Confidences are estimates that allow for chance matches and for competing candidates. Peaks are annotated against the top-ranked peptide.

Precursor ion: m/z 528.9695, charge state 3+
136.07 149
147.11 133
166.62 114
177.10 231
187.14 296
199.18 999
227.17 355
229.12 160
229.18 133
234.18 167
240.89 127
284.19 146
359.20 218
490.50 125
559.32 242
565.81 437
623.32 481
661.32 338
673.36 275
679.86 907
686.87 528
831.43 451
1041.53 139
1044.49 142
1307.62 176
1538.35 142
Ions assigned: 199.18 a2 | 679.86 y12(2+) | 623.32 y11(2+) | 565.81 y10(2+) | 227.17 b2 | 673.36 y6 | 559.32 y5 | 359.20 y3 | 229.12 ID internal
First choice: LIIDVETKNSISPR, probable
Molecular formula: C69H121N19O23
Calculated monoisotopic mass: 1583.8883 Da
Share of listed intensity explained: 54%
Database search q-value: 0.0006
Protein: DNA-directed RNA polymerase subunit alpha (rpoA, A0QSL8)
Organism: Mycolicibacterium smegmatis

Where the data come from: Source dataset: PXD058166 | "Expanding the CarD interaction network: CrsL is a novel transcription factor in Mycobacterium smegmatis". Material from Mycolicibacterium smegmatis was analysed. Sample conditions: material: cells; genotype: CarD-FLAG; treatment: anhydrotetracycline induction; dose: 1 ng/mL anhydrotetracycline; time: stationary phase (24 h); medium: Middlebrook 7H9 with 0.2% glycerol and 0.05% Tween 80; extract: anti-FLAG immunoprecipitation eluate. Peptides were generated by digestion with trypsin. Spectra from Orbitrap Fusion Lumos, fragmentation method HCD.